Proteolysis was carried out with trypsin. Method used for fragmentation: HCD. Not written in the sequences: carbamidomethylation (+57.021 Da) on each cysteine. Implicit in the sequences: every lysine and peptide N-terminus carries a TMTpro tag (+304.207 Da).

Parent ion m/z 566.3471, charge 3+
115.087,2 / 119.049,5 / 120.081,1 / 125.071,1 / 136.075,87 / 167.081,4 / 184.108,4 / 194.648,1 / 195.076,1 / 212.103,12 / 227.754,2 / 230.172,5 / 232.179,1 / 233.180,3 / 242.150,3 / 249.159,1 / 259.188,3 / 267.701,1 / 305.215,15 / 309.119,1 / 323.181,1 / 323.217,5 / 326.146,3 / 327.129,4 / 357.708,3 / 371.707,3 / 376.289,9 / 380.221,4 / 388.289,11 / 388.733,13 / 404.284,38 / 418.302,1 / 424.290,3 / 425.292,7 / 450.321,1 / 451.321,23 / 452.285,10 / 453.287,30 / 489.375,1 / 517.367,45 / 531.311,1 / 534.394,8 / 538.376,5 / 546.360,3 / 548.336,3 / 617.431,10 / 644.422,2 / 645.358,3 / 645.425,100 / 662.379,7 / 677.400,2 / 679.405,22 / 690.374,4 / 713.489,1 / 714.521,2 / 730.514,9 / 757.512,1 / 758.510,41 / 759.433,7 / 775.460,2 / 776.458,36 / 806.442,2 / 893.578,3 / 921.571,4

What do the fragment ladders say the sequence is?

Precursor m/z = 566.3471, charge = 3+, neutral mass = 1696.019 Da.

Series: y; read from: C-terminus; start: water plus a proton (19.018):
y1 451.321: +432.303 = K(+304.21)
y3 679.405: +228.084 = a gap that could be M + P, or N + N
y4 776.458: +97.053 = P
Delta mass, final y ion to intact peptide (MH+): 920.57 = unidentified residues

The b ladder begins at 1.007 (a proton) and is read from the N-terminus:
b1 404.284: +403.277 = V with the terminal +304.21
b2 517.367: +113.083 = L/I
b3 645.425: +128.058 = Q
b4 758.510: +113.085 = L/I
b5 921.571: +163.061 = Y

Sequence with mass gaps: VLQLYP(228.084 Da)K. Any L could be I.

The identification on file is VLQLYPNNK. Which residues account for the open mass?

NN weighs 228.086, for the gap of 228.084.
Whole peptide: calculated 1696.017 Da, measured 1696.019.

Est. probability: 99%
Explained peaks: 645.425 is b3, 136.075 is immonium Y, 517.367 is b2, 758.510 is b4, 404.284 is b1, 776.458 is y4, 451.321 is y1, 679.405 is y3, 305.215 is cleaved tag, 388.733 is y4++, 212.103 is internal-PN, 617.431 is a3, 376.289 is a1, 730.514 is a4, 662.379 is y3-NH3, 759.433 is y4-NH3, 380.221 is y4-NH3++, 184.108 is internal-PN-CO, 921.571 is b5, 548.336 is y2-NH3, 326.146 is internal-PNN, 893.578 is a5, 242.150 is internal-LQ, 489.375 is a2